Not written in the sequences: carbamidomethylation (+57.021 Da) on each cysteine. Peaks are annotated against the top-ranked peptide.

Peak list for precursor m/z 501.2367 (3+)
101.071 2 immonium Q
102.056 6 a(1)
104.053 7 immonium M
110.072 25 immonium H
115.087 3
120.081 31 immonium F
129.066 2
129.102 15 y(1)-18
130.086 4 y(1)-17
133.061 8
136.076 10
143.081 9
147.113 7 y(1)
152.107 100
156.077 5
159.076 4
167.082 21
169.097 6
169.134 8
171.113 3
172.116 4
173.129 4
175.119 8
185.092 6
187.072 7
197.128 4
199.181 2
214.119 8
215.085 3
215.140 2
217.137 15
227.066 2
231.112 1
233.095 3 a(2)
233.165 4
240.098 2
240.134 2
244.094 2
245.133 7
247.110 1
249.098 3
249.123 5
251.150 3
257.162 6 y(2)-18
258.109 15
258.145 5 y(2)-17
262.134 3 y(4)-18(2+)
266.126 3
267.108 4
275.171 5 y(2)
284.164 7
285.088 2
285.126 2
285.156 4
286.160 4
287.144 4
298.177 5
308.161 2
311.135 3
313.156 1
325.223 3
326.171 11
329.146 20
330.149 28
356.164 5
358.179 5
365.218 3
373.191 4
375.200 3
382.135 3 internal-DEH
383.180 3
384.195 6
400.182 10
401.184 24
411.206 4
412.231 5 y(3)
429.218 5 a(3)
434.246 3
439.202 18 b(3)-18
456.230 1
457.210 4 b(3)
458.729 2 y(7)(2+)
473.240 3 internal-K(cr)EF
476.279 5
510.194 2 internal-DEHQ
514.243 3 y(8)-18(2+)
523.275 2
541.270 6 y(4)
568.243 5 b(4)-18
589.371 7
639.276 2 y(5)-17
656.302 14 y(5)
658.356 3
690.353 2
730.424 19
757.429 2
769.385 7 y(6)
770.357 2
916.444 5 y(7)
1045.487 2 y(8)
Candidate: EMK(cr)EFLDEHQK
How sure: very high, 98%
Alternative assignments: none in contention
PTMs: crotonylation on K3
Formula: C66H100N16O22S
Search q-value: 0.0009
From protein: Thiol:disulfide interchange protein DsbC (dsbC, P0AEG7)
Protein positions: 221-231
Species: Escherichia coli
Precursor neutral mass: 1500.688 Da
Order not shown by the fragments: E1-K3

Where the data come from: Material from Escherichia coli was analysed. Conditions of this sample: material: whole-cell protein; genotype: wild type; extract: crotonyl-lysine peptide enrichment. The proteins were cleaved with trypsin. MS instrument: Q Exactive | fragmentation: HCD.